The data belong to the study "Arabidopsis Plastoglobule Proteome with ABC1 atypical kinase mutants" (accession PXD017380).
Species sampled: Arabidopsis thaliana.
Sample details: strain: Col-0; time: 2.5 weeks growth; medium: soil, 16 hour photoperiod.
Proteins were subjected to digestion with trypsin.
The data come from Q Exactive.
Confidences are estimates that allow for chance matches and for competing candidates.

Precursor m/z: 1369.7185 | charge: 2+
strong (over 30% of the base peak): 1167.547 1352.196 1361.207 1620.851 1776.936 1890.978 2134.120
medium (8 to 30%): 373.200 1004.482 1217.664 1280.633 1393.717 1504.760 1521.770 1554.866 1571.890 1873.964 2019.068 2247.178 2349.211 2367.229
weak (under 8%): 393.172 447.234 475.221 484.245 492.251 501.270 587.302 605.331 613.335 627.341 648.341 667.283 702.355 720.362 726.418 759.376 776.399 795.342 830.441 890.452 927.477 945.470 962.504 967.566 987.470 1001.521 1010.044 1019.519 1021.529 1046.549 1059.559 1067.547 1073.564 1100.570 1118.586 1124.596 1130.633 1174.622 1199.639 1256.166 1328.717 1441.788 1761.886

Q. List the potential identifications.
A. QTYVLDKNGVVQLIYNNQFQPEK - firm, 99%

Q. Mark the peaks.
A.
393.172 b3
475.221 b4-NH3
484.245 y4-NH3
492.251 b4
501.270 y4
605.331 b5
648.341 y5
702.355 b6-H2O
720.362 b6
759.376 y6-NH3
776.399 y6
830.441 b7-H2O
890.452 y7
945.470 b8-NH3
962.504 b8
987.470 y8-NH3
1001.521 b9-H2O
1004.482 y8
1010.044 y17 2+
1019.519 b9
1067.547 y18 2+
1100.570 b10-H2O
1118.586 b10
1167.547 y9
1174.622 b20-H2O 2+
1199.639 b11-H2O
1217.664 b11
1280.633 y10
1361.207 parent-NH3 2+
1393.717 y11
1441.788 b13-NH3
1504.760 y12-NH3
1521.770 y12
1554.866 b14-NH3
1571.890 b14
1620.851 y13
1776.936 y15
1873.964 y16-NH3
1890.978 y16
2019.068 y17
2134.120 y18
2247.178 y19
2349.211 b20-NH3